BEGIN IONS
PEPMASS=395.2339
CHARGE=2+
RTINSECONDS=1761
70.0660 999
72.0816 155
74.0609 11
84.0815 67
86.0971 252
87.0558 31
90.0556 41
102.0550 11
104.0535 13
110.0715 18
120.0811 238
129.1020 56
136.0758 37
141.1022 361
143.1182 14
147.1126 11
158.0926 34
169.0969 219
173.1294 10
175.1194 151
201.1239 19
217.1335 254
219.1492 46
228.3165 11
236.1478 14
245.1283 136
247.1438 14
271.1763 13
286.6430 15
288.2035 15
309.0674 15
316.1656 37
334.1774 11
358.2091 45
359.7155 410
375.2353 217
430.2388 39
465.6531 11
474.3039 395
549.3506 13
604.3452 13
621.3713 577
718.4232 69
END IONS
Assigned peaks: 70.0660 (P immonium) | 72.0816 (V immonium) | 86.0971 (L/I immonium) | 120.0811 (F immonium) | 141.1022 (a2) | 158.0926 (y1-NH3) | 169.0969 (b2) | 173.1294 (internal SI-CO) | 175.1194 (y1) | 201.1239 (internal SI) | 217.1335 (internal PF-CO) | 219.1492 (internal FV-CO) | 245.1283 (internal PF) | 247.1438 (internal FV) | 271.1763 (y2-NH3) | 288.2035 (y2) | 316.1656 (b3) | 334.1774 (internal FVS) | 358.2091 (y3-NH3) | 359.7155 (y6++) | 375.2353 (y3) | 474.3039 (y4) | 604.3452 (y5-NH3) | 621.3713 (y5) | 718.4232 (y6)
ID: APFVSIR
Probability: 0.99
Molecular formula: C37H60N10O9 | Share of listed intensity explained: 92% | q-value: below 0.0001 | Protein's organism: Myxococcus xanthus | Neutral mass: 788.453 Da | Stretches of unproven order: none

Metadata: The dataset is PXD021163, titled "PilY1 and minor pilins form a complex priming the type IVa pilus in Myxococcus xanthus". The sample analysed here came from Myxococcus xanthus DK 1622. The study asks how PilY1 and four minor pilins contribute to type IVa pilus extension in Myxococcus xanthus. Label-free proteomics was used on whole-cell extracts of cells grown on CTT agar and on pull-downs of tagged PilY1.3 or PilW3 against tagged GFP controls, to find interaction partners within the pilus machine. Protein digestion was performed with trypsin. Analysis was carried out on Q Exactive.